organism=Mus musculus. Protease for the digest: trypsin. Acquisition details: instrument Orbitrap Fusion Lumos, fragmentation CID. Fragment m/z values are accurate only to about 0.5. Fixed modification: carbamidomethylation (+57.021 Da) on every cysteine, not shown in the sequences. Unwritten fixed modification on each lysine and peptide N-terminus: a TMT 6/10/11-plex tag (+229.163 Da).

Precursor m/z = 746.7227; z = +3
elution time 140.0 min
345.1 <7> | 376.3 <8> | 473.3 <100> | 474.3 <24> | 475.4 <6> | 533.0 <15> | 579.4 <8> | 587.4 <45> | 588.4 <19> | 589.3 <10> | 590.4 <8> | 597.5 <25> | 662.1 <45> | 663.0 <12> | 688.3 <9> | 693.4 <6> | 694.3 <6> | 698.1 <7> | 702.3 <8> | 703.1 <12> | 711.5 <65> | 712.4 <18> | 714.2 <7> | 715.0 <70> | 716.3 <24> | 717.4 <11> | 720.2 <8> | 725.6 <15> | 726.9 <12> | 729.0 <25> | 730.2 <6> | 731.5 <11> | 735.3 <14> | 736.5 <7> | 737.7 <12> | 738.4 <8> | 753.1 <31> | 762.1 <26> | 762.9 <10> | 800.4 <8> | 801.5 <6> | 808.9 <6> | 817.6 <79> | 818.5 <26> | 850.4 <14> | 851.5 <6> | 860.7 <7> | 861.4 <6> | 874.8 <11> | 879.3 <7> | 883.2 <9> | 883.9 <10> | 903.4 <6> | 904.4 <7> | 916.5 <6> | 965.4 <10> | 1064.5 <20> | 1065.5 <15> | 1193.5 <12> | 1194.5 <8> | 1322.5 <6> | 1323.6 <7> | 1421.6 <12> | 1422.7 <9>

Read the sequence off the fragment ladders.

The neutral mass of the precursor (m/z 746.7227, 3+) is 2237.146 Da.

y-ion ladder, read starting at the C-terminus, from H2O plus a proton (19.018):
y1 376.3: +357.3 = K(+229.16)
y2 473.3: +97.0 = P
y3 587.4: +114.1 = N
y4 716.3: +128.9 = E
y6 916.5: +200.2 = possibly A + E, or L/I + S, or T + V
The last y ion falls 1321.7 short of MH+, which corresponds to unidentified residues

b series, read from the N-terminus, beginning at a proton (1.007):
b? 850.4: +849.4 = unidentified residues
b? 965.4: +115.0 = D
b? 1064.5: +99.1 = V
b? 1193.5: +129.0 = E
b? 1322.5: +129.0 = E
b? 1421.6: +99.1 = V

Given the precursor mass, the b ion at 1421.6 and the y ion at 716.3 break bonds that are 101.3 apart: T

Sequence with mass gaps: <gap 849.4>DVEEVTENPK.

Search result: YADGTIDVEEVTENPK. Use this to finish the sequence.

849.4 = [TMT6plex]-YADGTI (calculated 849.444)
Whole peptide: calculated 2237.147 Da, measured 2237.146.

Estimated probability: 99%
Peak labels: 473.3 (y2); 817.6 (y5 or b13-H2O++); 711.5 (b11++); 587.4 (y3); 662.1 (b10++); 753.1 (b12-H2O++); 762.1 (b12++); 597.5 (b9++); 474.3 (y2 iso1); 716.3 (y4); 1064.5 (b8); 588.4 (y3 iso1); 1065.5 (b8 iso1); 533.0 (b8++); 850.4 (b6); 1421.6 (b11); 1193.5 (b9); 717.4 (y4 iso1); 965.4 (b7); 1422.7 (b11 iso1); 376.3 (y1); 800.4 (y5-NH3); 1194.5 (b9 iso1); 702.3 (b11-H2O++); 851.5 (b6 iso1); 1322.5 (b10); 916.5 (y6)